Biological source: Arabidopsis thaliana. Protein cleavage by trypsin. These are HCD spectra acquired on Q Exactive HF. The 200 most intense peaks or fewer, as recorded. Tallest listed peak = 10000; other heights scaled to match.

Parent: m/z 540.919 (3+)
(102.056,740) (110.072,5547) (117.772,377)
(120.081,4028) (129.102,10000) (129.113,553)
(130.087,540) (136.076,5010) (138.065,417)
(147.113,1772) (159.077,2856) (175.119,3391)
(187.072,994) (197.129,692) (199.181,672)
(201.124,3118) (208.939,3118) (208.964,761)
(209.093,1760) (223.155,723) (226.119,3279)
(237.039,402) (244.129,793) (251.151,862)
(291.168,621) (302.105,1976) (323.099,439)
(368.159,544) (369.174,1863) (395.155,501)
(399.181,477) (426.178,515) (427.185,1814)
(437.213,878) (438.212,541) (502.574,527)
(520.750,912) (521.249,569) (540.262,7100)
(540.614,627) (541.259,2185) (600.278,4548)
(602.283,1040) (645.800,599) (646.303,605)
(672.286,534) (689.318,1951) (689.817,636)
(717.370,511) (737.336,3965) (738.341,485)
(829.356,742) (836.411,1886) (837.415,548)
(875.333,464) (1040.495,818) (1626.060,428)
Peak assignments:
175.119 y1 +R
437.213 y3 +FD
600.278 y4 +Y
737.336 y5 +H
369.174 y5++
836.411 y6 +V
1040.495 y8 +GF
520.750 y8++
602.283 y9++ +Y
645.800 y10++ +S
689.318 y11++ +S
502.574 y12+++ +K
244.129 b2 +DK
226.119 b2-H2O
368.159 int YGF
395.155 int SSYG
110.072 Imm-H
120.081 Imm-F
129.113 Imm-R
136.076 Imm-Y
438.212 y3 13C
521.249 y8++ 13C
646.303 y10++ 13C
689.817 y11++ 13C
738.341 y5 13C
837.415 y6 13C
Call: DKSSYGFVHYFDR
ID confidence: near certain, 99%
Theoretical neutral mass: 1619.7369 Da
Share of listed intensity explained: 49%
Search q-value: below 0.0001
Observed mass: 1619.735 Da
Residues whose order the peaks leave open: G6-F7, F11-D12